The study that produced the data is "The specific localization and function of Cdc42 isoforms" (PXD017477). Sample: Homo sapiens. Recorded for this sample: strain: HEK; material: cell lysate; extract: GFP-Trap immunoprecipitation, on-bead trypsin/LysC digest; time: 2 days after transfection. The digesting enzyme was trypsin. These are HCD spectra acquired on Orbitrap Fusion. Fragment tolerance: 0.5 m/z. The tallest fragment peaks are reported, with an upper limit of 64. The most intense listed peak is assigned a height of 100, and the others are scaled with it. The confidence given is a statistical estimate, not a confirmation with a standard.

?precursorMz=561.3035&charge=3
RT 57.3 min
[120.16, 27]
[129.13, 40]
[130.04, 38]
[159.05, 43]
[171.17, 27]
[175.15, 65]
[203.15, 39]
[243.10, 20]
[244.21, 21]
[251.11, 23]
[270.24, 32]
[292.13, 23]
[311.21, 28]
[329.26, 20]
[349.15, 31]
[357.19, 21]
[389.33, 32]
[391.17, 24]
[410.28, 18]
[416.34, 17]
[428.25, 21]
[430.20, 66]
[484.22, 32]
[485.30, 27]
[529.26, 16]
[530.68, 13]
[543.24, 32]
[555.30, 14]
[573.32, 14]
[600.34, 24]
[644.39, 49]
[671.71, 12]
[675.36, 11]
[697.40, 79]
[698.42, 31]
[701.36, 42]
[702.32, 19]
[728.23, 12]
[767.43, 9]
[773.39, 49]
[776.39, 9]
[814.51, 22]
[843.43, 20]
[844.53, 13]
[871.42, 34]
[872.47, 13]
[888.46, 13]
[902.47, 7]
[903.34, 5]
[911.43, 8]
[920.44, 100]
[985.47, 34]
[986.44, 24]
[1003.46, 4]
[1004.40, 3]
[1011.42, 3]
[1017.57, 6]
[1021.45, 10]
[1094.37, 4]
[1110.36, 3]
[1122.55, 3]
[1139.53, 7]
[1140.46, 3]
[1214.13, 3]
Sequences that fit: {"RWMVAGLGNPGLPGTR": "secure"}
Chemical formula: C74H120N24O19S
Calculated mass: 1680.8882 Da
Error: +0.3 ppm
Explained intensity: 48%
Backbone bonds with an ion: 11 of 15
Taxon: Homo sapiens
Order not shown by the fragments: R1-V4, G14-T15
Labelled peaks:
* 697.40 = y7
* 430.20 = y4
* 175.15 = y1
* 644.39 = b5
* 159.05 = immonium W
* 701.36 = b6
* 129.13 = a1
* 871.42 = b8
* 985.47 = b9
* 543.24 = y5
* 484.22 = b9-H2O 2+
* 349.15 = y7 2+
* 698.42 = y7 iso1
* 600.34 = y6
* 986.44 = b9 iso1
* 814.51 = b7
* 702.32 = b6 iso1
* 573.32 = b4
* 872.47 = b8 iso1
* 675.36 = b13 2+
* 1139.53 = b11
* 1122.55 = b11-NH3
* 1140.46 = b11 iso1